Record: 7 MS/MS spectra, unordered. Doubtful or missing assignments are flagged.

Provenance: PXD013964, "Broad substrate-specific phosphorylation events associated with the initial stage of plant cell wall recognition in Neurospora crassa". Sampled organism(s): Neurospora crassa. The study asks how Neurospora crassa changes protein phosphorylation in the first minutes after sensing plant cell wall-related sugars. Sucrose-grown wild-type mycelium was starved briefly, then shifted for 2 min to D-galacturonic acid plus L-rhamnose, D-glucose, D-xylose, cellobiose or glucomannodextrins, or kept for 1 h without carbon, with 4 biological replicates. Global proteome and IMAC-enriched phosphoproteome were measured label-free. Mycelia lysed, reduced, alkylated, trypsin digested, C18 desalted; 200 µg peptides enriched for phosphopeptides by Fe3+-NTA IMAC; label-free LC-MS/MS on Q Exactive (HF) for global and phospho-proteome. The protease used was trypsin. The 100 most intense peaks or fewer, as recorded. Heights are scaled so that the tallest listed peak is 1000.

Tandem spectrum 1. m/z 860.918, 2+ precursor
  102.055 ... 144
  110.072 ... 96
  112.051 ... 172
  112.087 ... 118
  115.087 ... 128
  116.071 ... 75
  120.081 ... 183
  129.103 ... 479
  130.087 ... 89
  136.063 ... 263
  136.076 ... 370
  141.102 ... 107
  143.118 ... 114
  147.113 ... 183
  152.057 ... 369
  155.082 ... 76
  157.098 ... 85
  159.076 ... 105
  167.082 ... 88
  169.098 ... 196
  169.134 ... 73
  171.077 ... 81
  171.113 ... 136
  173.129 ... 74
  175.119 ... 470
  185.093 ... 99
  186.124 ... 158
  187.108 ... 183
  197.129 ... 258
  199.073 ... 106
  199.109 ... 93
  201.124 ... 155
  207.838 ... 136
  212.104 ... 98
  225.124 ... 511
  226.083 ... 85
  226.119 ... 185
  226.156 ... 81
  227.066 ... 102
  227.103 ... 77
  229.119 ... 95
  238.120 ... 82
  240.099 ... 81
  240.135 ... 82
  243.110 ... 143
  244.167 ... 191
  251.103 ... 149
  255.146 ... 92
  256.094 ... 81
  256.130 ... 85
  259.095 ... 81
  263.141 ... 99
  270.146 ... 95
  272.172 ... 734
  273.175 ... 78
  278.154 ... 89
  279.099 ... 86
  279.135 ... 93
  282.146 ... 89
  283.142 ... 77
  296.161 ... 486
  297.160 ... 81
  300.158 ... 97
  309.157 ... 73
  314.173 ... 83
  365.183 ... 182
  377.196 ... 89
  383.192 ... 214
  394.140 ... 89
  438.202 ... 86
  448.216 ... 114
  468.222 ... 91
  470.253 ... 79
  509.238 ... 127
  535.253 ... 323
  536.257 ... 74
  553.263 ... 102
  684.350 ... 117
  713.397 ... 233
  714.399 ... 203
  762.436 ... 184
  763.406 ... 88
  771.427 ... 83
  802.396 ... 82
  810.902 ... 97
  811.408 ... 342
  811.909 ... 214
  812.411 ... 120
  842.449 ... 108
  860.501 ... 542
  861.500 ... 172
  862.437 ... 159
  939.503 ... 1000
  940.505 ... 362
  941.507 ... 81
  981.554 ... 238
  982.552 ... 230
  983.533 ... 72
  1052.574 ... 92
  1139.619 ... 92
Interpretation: (ac)-S(ph)LASTSLPQGGQSIPR
Assignment confidence: likely, 75%
Also possible: (ac)-SLAS(ph)TSLPQGGQSIPR [long shot, 15%]
Matched peaks, taking the likeliest candidate:
| m/z | ion |
|---|---|
| 175.119 | y1+ |
| 272.172 | y2+ |
| 842.449 | y8+ |
| 939.503 | y9+ |
| 470.253 | y9++ |
| 1139.619 | y11+ |
| 394.140 | b3+ |
| 255.146 | y2-NH3+ |
| 225.124 | b2-H3PO4+ |
| 296.161 | b3-H3PO4+ |
| 383.192 | b4-H3PO4+ |
| 243.110 | int(QGG) |
| 283.142 | int(PQG) |
| 468.222 | int(PQGGQ) |
| 112.087 | Imm-R-NH3 |
| 273.175 | y2+ 13C |
| 940.505 | y9+ 13C |
| 941.507 | y9+ 13C2 |

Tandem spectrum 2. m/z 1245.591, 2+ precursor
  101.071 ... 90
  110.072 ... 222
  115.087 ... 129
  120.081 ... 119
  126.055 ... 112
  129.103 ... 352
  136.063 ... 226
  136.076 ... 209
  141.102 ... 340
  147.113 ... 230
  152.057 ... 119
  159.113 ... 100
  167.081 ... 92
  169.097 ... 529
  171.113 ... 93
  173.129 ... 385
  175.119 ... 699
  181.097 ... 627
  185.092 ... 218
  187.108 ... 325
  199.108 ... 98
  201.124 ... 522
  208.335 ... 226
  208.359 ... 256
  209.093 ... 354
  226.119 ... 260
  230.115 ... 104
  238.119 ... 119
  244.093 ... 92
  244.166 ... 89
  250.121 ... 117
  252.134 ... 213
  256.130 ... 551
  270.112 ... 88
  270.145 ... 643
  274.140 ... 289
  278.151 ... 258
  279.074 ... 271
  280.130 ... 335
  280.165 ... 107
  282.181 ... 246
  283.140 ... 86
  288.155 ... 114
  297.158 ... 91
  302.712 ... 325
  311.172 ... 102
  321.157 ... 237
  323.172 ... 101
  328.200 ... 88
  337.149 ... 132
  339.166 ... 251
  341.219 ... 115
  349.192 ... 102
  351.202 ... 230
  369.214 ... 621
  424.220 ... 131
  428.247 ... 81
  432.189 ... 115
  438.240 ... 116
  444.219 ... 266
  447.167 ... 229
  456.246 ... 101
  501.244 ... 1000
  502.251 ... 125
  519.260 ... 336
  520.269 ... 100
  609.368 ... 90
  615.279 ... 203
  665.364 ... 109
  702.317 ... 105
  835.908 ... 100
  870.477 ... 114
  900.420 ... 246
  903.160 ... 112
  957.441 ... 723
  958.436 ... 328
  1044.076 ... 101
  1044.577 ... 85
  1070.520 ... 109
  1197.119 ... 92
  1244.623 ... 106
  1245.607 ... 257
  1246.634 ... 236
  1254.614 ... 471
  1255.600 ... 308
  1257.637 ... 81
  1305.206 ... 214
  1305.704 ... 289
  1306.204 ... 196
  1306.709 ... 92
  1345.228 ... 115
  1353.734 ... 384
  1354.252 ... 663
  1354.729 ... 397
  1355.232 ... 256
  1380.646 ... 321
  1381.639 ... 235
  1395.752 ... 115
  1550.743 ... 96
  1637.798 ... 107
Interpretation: SISVSPALSGLGS(ph)PSLGPTSNGPGDR
Assignment confidence: very likely, 95%
Also possible: none
Theoretical neutral mass: 2489.1799 Da
Intensity explained: 37%
Backbone bonds with an ion: 11 of 25
Residues the ladder does not order: S1-I2, V4-S13, P14-S15, P18-T19, P23-D25
Matched peaks:
| m/z | ion |
|---|---|
| 175.119 | y1+ |
| 444.219 | y4+ |
| 501.244 | y5+ |
| 615.279 | y6+ |
| 702.317 | y7+ |
| 900.420 | y9+ |
| 957.441 | y10+ |
| 1070.520 | y11+ |
| 1254.614 | y13+ |
| 201.124 | b2+ |
| 288.155 | b3+ |
| 1380.646 | y15-H3PO4+ |
| 1550.743 | y17-H3PO4+ |
| 1637.798 | y18-H3PO4+ |
| 270.145 | b3-H2O+ |
| 369.214 | b4-H2O+ |
| 456.246 | b5-H2O+ |
| 173.129 | a2+ |
| 238.119 | int(SPA-H2O) |
| 256.130 | int(SPA) |
| 274.140 | int(SVS) |
| 282.181 | int(PAL) |
| 502.251 | y5+ 13C |
| 958.436 | y10+ 13C |
| 1381.639 | y15-H3PO4+ 13C |

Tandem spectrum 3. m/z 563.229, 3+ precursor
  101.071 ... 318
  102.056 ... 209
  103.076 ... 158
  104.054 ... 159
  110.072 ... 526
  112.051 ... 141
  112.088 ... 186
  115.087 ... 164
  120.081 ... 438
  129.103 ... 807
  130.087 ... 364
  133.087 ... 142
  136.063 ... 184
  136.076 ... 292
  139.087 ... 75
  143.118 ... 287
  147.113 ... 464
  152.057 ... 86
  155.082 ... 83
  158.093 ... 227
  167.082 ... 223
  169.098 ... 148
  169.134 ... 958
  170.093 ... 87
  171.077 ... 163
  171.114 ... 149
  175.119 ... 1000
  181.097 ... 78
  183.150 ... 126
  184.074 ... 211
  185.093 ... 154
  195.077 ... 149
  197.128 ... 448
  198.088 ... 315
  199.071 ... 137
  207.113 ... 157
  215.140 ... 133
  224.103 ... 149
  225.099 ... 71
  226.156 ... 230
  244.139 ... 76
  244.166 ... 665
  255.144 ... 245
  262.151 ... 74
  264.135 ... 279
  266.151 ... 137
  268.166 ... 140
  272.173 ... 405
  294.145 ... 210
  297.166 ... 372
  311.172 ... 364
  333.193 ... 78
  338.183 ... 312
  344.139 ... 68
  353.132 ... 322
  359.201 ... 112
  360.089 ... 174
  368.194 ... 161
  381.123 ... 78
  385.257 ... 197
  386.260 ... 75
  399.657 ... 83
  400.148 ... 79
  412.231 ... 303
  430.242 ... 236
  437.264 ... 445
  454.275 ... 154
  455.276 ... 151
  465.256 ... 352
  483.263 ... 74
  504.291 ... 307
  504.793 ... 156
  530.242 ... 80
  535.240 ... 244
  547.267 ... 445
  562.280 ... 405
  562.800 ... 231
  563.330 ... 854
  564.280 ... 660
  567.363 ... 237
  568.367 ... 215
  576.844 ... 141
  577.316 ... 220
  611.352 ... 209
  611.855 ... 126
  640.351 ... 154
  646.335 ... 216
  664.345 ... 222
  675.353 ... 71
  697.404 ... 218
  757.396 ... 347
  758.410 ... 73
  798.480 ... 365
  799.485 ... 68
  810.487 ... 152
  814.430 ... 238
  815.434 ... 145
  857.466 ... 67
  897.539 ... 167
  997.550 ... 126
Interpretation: MMHSNS(ph)QQSFASPR
Assignment confidence: likely, 70%
Also possible: MMHS(ph)NSQQSFASPR [long shot, 25%]
Matched peaks, taking the likeliest candidate:
| m/z | ion |
|---|---|
| 175.119 | y1+ |
| 272.173 | y2+ |
| 359.201 | y3+ |
| 430.242 | y4+ |
| 577.316 | y5+ |
| 664.345 | y6+ |
| 400.148 | b3+ |
| 158.093 | y1-NH3+ |
| 255.144 | y2-NH3+ |
| 412.231 | y4-H2O+ |
| 207.113 | y4-NH3++ |
| 646.335 | y6-H2O+ |
| 399.657 | b7-H3PO4++ |
| 101.071 | Imm-Q |
| 104.054 | Imm-M |
| 110.072 | Imm-H |
| 112.088 | Imm-R-NH3 |
| 120.081 | Imm-F |

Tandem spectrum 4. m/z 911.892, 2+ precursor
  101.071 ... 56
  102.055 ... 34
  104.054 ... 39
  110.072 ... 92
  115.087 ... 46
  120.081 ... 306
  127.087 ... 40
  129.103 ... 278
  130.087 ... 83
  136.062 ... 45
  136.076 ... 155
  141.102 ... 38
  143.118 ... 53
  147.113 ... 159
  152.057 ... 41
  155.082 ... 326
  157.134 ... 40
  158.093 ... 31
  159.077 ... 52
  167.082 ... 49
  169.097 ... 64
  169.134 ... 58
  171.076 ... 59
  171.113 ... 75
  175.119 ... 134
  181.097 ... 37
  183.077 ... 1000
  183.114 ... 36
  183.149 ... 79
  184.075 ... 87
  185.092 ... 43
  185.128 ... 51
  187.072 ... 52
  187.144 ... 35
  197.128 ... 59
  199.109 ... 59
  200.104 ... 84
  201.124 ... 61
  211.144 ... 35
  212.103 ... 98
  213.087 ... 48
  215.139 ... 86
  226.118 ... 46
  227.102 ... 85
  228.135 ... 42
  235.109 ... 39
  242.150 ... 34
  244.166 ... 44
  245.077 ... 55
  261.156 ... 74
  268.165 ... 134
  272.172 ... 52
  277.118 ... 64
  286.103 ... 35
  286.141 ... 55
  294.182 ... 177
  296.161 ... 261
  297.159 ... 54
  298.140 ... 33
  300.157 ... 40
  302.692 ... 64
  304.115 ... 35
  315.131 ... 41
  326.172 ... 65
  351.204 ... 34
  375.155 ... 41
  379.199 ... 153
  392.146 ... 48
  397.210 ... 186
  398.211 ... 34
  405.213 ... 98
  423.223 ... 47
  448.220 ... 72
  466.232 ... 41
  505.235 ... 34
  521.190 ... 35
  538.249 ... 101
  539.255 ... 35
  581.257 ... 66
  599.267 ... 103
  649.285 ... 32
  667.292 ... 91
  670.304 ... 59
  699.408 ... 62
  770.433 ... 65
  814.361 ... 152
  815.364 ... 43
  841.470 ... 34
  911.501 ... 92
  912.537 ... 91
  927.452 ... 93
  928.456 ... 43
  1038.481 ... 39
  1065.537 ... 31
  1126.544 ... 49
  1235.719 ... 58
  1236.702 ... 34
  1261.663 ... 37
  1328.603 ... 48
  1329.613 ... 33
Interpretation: (ac)-S(ph)ALTSDAQLFEDEFK
Assignment confidence: near certain, 99%
Also possible: none
Theoretical neutral mass: 1821.7710 Da
Intensity explained: 47%
Backbone bonds with an ion: 9 of 14
Residues the ladder does not order: S1-T4, S5-D6, A7-Q8
Matched peaks:
| m/z | ion |
|---|---|
| 147.113 | y1+ |
| 294.182 | y2+ |
| 423.223 | y3+ |
| 538.249 | y4+ |
| 667.292 | y5+ |
| 814.361 | y6+ |
| 927.452 | y7+ |
| 1126.544 | y9+ |
| 1328.603 | y11+ |
| 129.103 | y1-H2O+ |
| 130.087 | y1-NH3+ |
| 405.213 | y3-H2O+ |
| 649.285 | y5-H2O+ |
| 1038.481 | y8-NH3+ |
| 183.077 | b2-H3PO4+ |
| 296.161 | b3-H3PO4+ |
| 397.210 | b4-H3PO4+ |
| 599.267 | b6-H3PO4+ |
| 670.304 | b7-H3PO4+ |
| 286.103 | int(TSD-H2O) |
| 304.115 | int(TSD) |
| 315.131 | int(DAQ) |
| 392.146 | int(FED) |
| 521.190 | int(FEDE) |
| 101.071 | Imm-Q |
| 102.055 | Imm-E |
| 120.081 | Imm-F |
| 398.211 | b4-H3PO4+ 13C |
| 539.255 | y4+ 13C |
| 815.364 | y6+ 13C |
| 928.456 | y7+ 13C |
| 1329.613 | y11+ 13C |

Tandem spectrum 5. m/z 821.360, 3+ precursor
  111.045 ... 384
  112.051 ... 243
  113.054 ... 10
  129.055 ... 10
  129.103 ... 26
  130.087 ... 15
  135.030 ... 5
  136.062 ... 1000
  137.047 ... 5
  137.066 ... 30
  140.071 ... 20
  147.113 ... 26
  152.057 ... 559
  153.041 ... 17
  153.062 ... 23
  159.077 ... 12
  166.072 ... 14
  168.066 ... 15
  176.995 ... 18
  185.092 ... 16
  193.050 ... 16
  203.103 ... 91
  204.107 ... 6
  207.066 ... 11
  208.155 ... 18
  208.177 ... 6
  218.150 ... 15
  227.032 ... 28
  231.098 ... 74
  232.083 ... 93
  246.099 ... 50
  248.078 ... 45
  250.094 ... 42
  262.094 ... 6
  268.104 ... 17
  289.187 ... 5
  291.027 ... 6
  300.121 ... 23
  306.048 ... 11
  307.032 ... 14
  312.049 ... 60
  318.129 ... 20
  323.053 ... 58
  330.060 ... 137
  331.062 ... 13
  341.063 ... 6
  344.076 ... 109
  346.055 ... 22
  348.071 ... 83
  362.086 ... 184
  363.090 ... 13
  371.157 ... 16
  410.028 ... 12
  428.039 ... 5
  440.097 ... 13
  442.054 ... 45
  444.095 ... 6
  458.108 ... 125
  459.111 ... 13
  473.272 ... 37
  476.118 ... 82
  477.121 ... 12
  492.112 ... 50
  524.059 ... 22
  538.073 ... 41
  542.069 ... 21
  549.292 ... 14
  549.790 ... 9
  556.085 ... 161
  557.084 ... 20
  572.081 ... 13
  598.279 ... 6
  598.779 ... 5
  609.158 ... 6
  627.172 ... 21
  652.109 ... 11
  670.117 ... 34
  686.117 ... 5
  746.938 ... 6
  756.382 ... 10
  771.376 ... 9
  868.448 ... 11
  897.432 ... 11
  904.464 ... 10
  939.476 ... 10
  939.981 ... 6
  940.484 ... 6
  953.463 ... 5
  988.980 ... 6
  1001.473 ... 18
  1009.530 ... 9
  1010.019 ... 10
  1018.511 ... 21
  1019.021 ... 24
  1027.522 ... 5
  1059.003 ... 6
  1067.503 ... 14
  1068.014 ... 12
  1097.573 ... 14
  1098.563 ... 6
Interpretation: TESAAASGRTS(ph)PAPSSGRAS(ph)PSAAK
Assignment confidence: toss-up, 40%
Also possible: TESAAAS(ph)GRTSPAPSSGRAS(ph)PSAAK [long shot, 15%]; TESAAASGRT(ph)SPAPSSGRAS(ph)PSAAK [long shot, 10%]; TESAAASGRTS(ph)PAPSS(ph)GRASPSAAK [long shot, 5%]; none of these [long shot, 30%]
Matched peaks, taking the likeliest candidate:
| m/z | ion |
|---|---|
| 147.113 | y1+ |
| 218.150 | y2+ |
| 289.187 | y3+ |
| 473.272 | y5+ |
| 598.279 | y12++ |
| 231.098 | b2+ |
| 318.129 | b3+ |
| 129.103 | y1-H2O+ |
| 130.087 | y1-NH3+ |
| 1097.573 | y12-H3PO4+ |
| 549.292 | y12-H3PO4++ |
| 1067.503 | y23-H3PO4++ |
| 300.121 | b3-H2O+ |
| 371.157 | b4-H2O+ |
| 1001.473 | b11-H3PO4+ |
| 203.103 | a2+ |
| 204.107 | a2+ 13C |
| 549.790 | y12-H3PO4++ 13C |
| 598.779 | y12++ 13C |
| 1068.014 | y23-H3PO4++ 13C |

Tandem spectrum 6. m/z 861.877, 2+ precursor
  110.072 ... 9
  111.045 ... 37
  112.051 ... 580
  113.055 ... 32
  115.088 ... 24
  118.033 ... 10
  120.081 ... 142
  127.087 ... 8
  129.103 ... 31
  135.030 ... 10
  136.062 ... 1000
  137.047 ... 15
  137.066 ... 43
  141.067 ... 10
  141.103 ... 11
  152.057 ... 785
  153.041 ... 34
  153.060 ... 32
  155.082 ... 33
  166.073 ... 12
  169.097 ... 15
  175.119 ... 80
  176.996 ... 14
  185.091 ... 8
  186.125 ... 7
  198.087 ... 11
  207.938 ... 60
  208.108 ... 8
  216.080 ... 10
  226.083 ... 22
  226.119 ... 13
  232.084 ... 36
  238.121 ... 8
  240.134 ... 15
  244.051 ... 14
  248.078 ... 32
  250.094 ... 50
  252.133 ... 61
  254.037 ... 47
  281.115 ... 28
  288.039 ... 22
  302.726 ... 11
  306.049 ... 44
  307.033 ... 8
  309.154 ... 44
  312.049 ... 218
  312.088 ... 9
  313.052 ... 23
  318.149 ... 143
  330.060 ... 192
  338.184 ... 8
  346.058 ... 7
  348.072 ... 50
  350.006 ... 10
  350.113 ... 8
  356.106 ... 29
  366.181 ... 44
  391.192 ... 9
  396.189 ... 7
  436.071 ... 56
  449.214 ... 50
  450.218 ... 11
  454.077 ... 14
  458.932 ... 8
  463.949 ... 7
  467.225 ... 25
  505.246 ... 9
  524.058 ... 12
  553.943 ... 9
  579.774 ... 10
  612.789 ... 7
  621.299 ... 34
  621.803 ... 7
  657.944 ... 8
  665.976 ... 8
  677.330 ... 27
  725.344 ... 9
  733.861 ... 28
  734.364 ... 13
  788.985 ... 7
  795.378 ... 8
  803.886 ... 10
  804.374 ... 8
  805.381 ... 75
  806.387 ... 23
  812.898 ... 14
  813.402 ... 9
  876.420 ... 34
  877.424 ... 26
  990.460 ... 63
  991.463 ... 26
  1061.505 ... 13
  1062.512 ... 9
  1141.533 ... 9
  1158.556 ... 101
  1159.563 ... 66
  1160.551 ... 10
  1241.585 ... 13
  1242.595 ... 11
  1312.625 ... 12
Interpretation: GTGPAT(ph)PANAGATANTDR
Assignment confidence: very likely, 90%
Also possible: none
Theoretical neutral mass: 1721.7370 Da
Intensity explained: 16%
Backbone bonds with an ion: 9 of 17
Residues the ladder does not order: G1-T6, G11-A12, T13-A14, T16-D17
Matched peaks:
| m/z | ion |
|---|---|
| 175.119 | y1+ |
| 391.192 | y3+ |
| 505.246 | y4+ |
| 677.330 | y6+ |
| 805.381 | y8+ |
| 876.420 | y9+ |
| 990.460 | y10+ |
| 1061.505 | y11+ |
| 1158.556 | y12+ |
| 579.774 | y12++ |
| 1141.533 | y12-NH3+ |
| 1241.585 | y13-H3PO4+ |
| 621.299 | y13-H3PO4++ |
| 1312.625 | y14-H3PO4+ |
| 733.861 | y16-H3PO4++ |
| 141.067 | b2-H2O+ |
| 198.087 | b3-H2O+ |
| 366.181 | b5-H2O+ |
| 467.225 | b6-H3PO4+ |
| 812.898 | prec-H3PO4++ |
| 621.803 | y13-H3PO4++ 13C |
| 734.364 | y16-H3PO4++ 13C |
| 806.387 | y8+ 13C |
| 813.402 | prec-H3PO4++ 13C |
| 877.424 | y9+ 13C |
| 991.463 | y10+ 13C |
| 1062.512 | y11+ 13C |
| 1159.563 | y12+ 13C |
| 1242.595 | y13-H3PO4+ 13C |

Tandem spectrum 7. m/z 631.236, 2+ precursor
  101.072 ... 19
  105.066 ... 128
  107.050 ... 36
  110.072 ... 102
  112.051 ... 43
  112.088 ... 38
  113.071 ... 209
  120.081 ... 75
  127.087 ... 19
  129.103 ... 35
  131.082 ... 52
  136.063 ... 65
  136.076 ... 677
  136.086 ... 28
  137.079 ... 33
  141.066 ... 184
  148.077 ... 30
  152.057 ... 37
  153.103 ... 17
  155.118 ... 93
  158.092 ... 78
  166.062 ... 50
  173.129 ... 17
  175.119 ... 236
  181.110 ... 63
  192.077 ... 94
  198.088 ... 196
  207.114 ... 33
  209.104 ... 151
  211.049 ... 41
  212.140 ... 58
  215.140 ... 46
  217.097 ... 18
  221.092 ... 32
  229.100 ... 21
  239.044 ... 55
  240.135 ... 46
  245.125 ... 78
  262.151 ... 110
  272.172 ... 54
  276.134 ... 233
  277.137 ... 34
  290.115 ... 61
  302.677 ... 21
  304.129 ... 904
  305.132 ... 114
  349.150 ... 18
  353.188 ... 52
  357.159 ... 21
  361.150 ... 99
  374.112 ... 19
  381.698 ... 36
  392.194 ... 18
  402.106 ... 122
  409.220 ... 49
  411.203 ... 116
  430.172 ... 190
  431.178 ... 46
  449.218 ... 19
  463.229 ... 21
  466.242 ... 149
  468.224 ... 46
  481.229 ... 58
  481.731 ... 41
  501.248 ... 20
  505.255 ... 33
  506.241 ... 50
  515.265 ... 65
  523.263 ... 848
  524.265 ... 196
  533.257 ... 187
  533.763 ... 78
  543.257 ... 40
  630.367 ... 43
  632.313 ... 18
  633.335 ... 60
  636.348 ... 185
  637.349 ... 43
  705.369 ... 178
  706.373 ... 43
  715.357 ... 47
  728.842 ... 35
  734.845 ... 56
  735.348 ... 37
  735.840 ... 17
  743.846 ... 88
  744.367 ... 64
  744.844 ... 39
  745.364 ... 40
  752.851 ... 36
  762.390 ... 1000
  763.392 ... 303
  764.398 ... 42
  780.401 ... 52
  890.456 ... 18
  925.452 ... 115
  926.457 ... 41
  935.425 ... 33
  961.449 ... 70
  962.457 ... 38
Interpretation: S(ph)AYGS(ph)IGGFSR
Assignment confidence: near certain, 99%
Also possible: none
Theoretical neutral mass: 1260.4577 Da
Intensity explained: 62%
Backbone bonds with an ion: 8 of 10
Residues the ladder does not order: S1-A2, G4-S5
Matched peaks:
| m/z | ion |
|---|---|
| 175.119 | y1+ |
| 262.151 | y2+ |
| 409.220 | y3+ |
| 466.242 | y4+ |
| 523.263 | y5+ |
| 636.348 | y6+ |
| 239.044 | b2+ |
| 402.106 | b3+ |
| 158.092 | y1-NH3+ |
| 245.125 | y2-NH3+ |
| 392.194 | y3-NH3+ |
| 449.218 | y4-NH3+ |
| 505.255 | y5-H2O+ |
| 506.241 | y5-NH3+ |
| 705.369 | y7-H3PO4+ |
| 353.188 | y7-H3PO4++ |
| 762.390 | y8-H3PO4+ |
| 381.698 | y8-H3PO4++ |
| 925.452 | y9-H3PO4+ |
| 463.229 | y9-H3PO4++ |
| 141.066 | b2-H3PO4+ |
| 304.129 | b3-H3PO4+ |
| 361.150 | b4-H3PO4+ |
| 211.049 | a2+ |
| 374.112 | a3+ |
| 221.092 | int(YG) |
| 349.150 | int(GGFS) |
| 112.088 | Imm-R-NH3 |
| 120.081 | Imm-F |
| 136.076 | Imm-Y |
| 137.079 | Imm-Y 13C |
| 305.132 | b3-H3PO4+ 13C |
| 524.265 | y5+ 13C |
| 637.349 | y6+ 13C |
| 706.373 | y7-H3PO4+ 13C |
| 763.392 | y8-H3PO4+ 13C |
| 764.398 | y8-H3PO4+ 13C2 |
| 926.457 | y9-H3PO4+ 13C |